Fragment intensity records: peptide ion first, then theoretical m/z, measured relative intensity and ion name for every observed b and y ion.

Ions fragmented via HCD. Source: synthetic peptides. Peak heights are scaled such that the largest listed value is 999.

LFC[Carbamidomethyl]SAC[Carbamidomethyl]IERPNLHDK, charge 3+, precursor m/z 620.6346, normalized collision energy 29
147.113	80	y1
261.160	100	b2
262.140	50	y2
399.199	30	y3
421.190	30	b3
504.765	20	y8++
561.307	20	y9++
641.322	60	y10++
676.841	120	y11++
720.357	400	y12++
723.378	40	y6
800.372	999	y13++
873.906	260	y14++
879.480	10	y7

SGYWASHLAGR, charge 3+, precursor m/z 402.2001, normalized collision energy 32
145.061	280	b2
175.119	170	y1
232.140	140	y2
277.164	679	y5++
303.178	759	y3
308.124	60	b3
320.680	519	y6++
356.198	589	y7++
416.262	959	y4
449.238	460	y8++
494.203	20	b4
530.770	60	y9++
553.320	420	y5
559.281	40	y10++
640.353	929	y6
711.390	999	y7
897.469	160	y8

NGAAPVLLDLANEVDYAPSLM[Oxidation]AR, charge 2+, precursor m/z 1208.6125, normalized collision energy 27
172.072	40	b2
175.119	30	y1
243.109	300	b3
246.156	50	y2
314.146	230	b4
393.191	100	y3
411.199	20	b5
506.276	40	y4
510.267	90	b6
593.308	40	y5
623.351	140	b7
690.360	999	y6
736.435	120	b8
761.397	330	y7
851.462	110	b9
924.461	230	y8
964.546	90	b10
1035.583	80	b11
1039.488	300	y9
1052.043	230	y19++
1087.562	50	y20++
1138.556	200	y10
1149.626	30	b12
1267.599	120	y11
1278.669	40	b13
1377.737	40	b14
1381.642	250	y12
1452.679	230	y13
1492.764	40	b15
1565.763	130	y14
1655.828	30	b16
1680.790	230	y15
1726.865	40	b17
1793.874	150	y16
1906.958	80	y17

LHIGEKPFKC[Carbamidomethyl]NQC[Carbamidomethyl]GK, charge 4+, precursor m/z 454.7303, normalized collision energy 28
147.113	270	y1
204.134	83	y2
251.150	666	b2
364.165	104	y3
364.234	166	b3
380.176	395	y9+++
383.652	42	y6++
421.256	42	b4
422.874	42	y10+++
442.233	42	b11+++
447.700	83	y7++
461.761	21	b8++
484.896	208	y12+++
492.223	21	y4
521.234	208	y8++
522.590	645	y13+++
550.298	187	b5
557.269	42	b14+++
568.277	562	y14+++
569.760	999	y9++
606.266	62	y5
633.808	208	y10++
698.329	21	y11++
726.840	312	y12++
766.297	62	y6
783.382	21	y13++
894.392	42	y7

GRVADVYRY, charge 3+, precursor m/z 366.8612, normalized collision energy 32
182.081	60	y1
214.130	220	b2
313.198	190	b3
338.182	659	y2
384.235	200	b4
499.262	999	b5
501.246	889	y3
598.331	30	b6
600.314	160	y4
715.341	60	y5

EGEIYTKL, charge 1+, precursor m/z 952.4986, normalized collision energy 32
187.071	150	b2
260.197	450	y2
316.114	999	b3
361.245	440	y3
429.198	260	b4
524.308	480	y4
592.261	180	b5
637.392	120	y5
693.309	160	b6

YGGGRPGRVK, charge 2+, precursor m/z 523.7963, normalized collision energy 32
147.113	160	y1
221.092	280	b2
246.181	160	y2
278.114	100	b3
401.209	649	b8++
442.265	70	y9++
450.744	110	b9++
491.236	470	b5
556.357	999	y5